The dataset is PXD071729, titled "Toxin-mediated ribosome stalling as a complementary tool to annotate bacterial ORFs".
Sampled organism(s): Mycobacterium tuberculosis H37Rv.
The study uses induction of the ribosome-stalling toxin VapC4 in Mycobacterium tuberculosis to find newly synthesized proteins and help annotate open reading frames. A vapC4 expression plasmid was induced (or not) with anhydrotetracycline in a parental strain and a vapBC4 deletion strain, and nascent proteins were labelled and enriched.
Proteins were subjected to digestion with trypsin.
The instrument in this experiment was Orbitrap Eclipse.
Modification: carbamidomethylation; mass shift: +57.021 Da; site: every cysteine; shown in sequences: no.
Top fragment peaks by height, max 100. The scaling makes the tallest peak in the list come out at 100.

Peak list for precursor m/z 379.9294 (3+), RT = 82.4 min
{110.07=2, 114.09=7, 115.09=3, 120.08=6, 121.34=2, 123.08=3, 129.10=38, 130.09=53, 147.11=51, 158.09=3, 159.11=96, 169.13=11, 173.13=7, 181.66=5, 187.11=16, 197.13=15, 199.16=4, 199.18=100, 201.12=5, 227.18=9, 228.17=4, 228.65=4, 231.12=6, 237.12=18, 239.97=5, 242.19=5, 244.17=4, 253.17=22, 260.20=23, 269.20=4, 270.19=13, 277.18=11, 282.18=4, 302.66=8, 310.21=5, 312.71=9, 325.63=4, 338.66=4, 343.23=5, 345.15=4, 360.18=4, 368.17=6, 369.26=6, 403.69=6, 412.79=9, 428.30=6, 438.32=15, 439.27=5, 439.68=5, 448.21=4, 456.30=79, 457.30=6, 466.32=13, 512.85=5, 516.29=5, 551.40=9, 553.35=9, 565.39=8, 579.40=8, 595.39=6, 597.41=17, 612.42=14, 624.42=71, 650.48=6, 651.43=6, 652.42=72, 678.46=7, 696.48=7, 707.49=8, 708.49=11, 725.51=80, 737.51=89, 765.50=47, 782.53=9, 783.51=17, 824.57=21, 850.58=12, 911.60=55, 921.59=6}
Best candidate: LISVLRPVLK
Confidence: 99%
PTMs: none
Molecular formula: C54H100N14O12
Mass error: +1.6 ppm
Bonds covered: 7 of 9
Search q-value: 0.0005
From protein: Phospholipid/glycerol acyltransferase domain-containing protein (Rv1428c, O06830)
Protein positions: 29-38
Protein's organism: Mycobacterium tuberculosis
Observed mass: 1136.766 Da
Fragment assignments:
| m/z | ion |
|---|---|
| 199.18 | a2 |
| 725.51 | y6 |
| 456.30 | y8++ |
| 911.60 | y8 |
| 130.09 | y1-NH3 |
| 147.11 | y1 |
| 129.10 | y1-H2O |
| 260.20 | y2 |
| 824.57 | y7 |
| 612.42 | y5 |
| 466.32 | internal-VLRP |
| 708.49 | y6-NH3 |
| 227.18 | b2 |
| 412.79 | y7++ |
| 369.26 | internal-VLR |
| 595.39 | y5-NH3 |
| 242.19 | y2-H2O |
| 512.85 | y9++ |
| 310.21 | internal-PVL |